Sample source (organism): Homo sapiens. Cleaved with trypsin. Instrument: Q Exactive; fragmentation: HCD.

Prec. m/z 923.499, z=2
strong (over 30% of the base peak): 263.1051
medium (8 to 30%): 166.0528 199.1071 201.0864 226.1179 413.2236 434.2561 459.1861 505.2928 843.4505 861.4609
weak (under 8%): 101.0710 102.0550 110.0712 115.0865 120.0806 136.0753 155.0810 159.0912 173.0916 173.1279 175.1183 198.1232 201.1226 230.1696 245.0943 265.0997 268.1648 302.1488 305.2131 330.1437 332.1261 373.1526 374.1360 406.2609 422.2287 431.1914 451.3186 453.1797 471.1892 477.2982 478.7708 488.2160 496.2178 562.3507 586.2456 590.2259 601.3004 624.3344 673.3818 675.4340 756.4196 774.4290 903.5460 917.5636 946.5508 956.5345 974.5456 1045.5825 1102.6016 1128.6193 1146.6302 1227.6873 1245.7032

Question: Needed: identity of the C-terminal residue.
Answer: Residue: methionine (M).

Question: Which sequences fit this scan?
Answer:
#1 [TMTpro]-EAPATSIATVLPQPM[Oxidation], 99%

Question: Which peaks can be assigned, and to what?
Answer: 101.0710 = immonium Q; 102.0550 = immonium E; 155.0810 = internal-AT-H2O; 166.0528 = y1; 173.0916 = internal-AT; 173.1279 = internal-SI-CO; 198.1232 = internal-PQ-CO; 199.1071 = y2-CH4SO; 201.1226 = internal-SI; 226.1179 = internal-PQ; 245.0943 = y2-H2O; 263.1051 = y2; 305.2131 = intact tag; 373.1526 = y3-H2O; 374.1360 = y3-NH3; 406.2609 = a1; 434.2561 = b1; 471.1892 = y4-NH3; 477.2982 = a2; 488.2160 = y4; 505.2928 = b2; 601.3004 = y5; 673.3818 = b4; 756.4196 = b5-H2O; 774.4290 = b5; 843.4505 = b6-H2O; 861.4609 = b6; 946.5508 = a7; 956.5345 = b7-H2O; 974.5456 = b7; 1045.5825 = b8; 1128.6193 = b9-H2O; 1146.6302 = b9; 1227.6873 = b10-H2O; 1245.7032 = b10

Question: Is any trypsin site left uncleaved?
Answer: None present.

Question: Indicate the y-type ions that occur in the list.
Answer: y1, y2, y4 and y5.

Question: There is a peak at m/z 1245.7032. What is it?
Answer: Ion b10 is the peak at m/z 1245.7032: the first 10 residues (EAPATSIATV), charge 1+.

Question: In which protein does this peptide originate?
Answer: Protein NEDD1 (NEDD1, Q8NHV4), residues 343 to 357.